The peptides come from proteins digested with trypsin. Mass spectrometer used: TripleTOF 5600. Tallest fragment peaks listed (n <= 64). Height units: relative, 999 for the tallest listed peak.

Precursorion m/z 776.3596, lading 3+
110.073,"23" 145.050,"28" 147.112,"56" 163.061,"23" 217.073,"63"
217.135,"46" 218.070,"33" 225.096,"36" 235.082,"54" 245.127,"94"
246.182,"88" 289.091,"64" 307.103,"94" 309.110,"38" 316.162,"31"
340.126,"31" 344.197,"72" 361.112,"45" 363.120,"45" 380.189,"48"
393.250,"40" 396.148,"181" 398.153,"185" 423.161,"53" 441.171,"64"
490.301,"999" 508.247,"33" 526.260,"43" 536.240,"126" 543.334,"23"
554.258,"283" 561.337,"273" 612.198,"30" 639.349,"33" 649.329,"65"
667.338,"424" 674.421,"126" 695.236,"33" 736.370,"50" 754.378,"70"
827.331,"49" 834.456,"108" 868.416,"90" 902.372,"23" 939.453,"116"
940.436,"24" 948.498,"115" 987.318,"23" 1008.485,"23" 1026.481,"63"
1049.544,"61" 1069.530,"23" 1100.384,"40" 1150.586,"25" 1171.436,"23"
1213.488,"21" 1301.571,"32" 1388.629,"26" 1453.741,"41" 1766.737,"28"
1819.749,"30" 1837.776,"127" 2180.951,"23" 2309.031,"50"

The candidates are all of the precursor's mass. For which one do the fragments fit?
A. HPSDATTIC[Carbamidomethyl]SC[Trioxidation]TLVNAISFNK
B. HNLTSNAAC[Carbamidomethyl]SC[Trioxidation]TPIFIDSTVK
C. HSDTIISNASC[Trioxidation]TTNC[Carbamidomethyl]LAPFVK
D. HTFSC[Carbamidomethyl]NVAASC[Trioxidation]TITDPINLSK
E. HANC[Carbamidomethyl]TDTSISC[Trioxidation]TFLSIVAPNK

Selected: C, HSDTIISNASC[Trioxidation]TTNC[Carbamidomethyl]LAPFVK.

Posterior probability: 0.90
Identified fragments: 490.301 = y4 | 667.338 = b6 | 554.258 = b5 | 561.337 = y5 | 1837.776 = b17 | 536.240 = b5-H2O | 674.421 = y6 | 939.453 = b9 | 948.498 = y8 | 834.456 = y7 | 245.127 = PF internal | 868.416 = b8 | 246.182 = y2 | 344.197 = PFV internal | 754.378 = b7 | 649.329 = b6-H2O | 441.171 = b4 | 1026.481 = b10 | 1049.544 = y9 | 147.112 = y1 | 423.161 = b4-H2O | 736.370 = b7-H2O | 827.331 = b15++ | 217.135 = PF-CO internal | 526.260 = a5 | 393.250 = y3 | 225.096 = b2 | 639.349 = a6 | 1301.571 = y11 | 340.126 = b3 | 1819.749 = b17-H2O | 1766.737 = b16 | 1388.629 = y12 | 1150.586 = y10 | 1008.485 = b10-H2O | 2180.951 = b20 | 110.073 = imm H